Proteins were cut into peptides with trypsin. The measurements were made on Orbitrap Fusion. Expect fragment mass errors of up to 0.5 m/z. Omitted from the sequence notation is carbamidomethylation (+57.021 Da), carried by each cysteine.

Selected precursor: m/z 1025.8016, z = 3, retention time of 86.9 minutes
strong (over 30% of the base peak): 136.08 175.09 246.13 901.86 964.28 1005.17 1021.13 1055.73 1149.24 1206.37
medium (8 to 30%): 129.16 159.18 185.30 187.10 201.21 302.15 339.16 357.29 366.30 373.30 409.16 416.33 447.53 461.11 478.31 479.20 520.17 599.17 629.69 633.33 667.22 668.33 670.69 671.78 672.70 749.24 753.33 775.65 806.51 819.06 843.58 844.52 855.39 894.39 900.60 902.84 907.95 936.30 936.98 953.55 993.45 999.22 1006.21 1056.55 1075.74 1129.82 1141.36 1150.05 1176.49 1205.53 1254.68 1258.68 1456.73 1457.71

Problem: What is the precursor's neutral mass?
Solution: Neutral mass = 3 × (m/z − 1.00728) = 3074.383 Da.

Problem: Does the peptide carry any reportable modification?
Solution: Yes, the peptide carries oxidation on M6.

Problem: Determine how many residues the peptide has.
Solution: The peptide is 26 residues long.

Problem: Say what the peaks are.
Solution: {"175.09": "y1 +R", "478.31": "y3 +FR", "843.58": "y14 2+", "1005.17": "y17 2+ +HAD", "1055.73": "y18 2+ +T", "1205.53": "y20 2+ +IW", "187.10": "b2 +AD", "373.30": "b4 +AD", "520.17": "b5 +F", "667.22": "b6 +M[Oxidation]", "1254.68": "y10-H2O", "1176.49": "a10", "136.08": "imm(Y)", "159.18": "imm(W)"}

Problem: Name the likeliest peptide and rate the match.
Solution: {"ADADFM[Oxidation]IWTHADNVEALQSTYSDFRR": "99%"}

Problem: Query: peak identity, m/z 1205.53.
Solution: m/z 1205.53, ion y20 2+, the last 20 residues (IWTHADNVEALQSTYSDFRR), charge 2+.

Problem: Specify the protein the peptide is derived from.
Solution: Coproheme decarboxylase (chdC, A0QW25), residues 64 to 89.

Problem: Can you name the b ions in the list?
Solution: b2, b4, b5 and b6.

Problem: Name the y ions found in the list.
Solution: y1, y3, y14, y17, y18 and y20.